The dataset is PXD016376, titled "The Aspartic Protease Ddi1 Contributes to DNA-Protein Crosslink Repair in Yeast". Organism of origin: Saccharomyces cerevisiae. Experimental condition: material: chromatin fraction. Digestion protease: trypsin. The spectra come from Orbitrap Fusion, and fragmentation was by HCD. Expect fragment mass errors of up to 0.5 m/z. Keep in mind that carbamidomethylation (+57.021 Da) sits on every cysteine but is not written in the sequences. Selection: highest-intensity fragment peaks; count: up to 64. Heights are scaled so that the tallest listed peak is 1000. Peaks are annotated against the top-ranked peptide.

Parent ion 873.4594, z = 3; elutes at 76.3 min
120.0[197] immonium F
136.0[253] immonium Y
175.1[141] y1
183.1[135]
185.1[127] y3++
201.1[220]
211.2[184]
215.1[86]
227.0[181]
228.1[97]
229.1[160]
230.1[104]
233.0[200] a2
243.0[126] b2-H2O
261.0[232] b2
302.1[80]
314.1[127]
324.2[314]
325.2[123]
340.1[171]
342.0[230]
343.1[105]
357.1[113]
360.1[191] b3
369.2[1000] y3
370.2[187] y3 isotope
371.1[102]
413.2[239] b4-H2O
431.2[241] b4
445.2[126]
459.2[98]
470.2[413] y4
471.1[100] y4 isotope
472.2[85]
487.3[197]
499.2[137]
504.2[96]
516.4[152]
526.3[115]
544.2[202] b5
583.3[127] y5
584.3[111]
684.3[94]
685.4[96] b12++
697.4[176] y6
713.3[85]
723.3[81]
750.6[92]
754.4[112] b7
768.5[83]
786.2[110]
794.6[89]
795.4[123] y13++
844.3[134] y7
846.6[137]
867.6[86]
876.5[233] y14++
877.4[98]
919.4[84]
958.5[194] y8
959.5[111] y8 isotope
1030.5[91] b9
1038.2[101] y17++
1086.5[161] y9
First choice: EMVALPLLYPELYQNFNITPPR [secure, 99%]
Modified residues: none
Elemental formula: C123H188N28O33S
Calculated monoisotopic mass: 2617.3614 Da
Bond coverage: 16 of 21
From protein: ATPase histone chaperone YTA7 (YTA7, P40340)
Protein's organism: Saccharomyces cerevisiae
Neutral mass: 2617.356 Da
Residues whose order the peaks leave open: E1-M2, P6-L7, P10-L12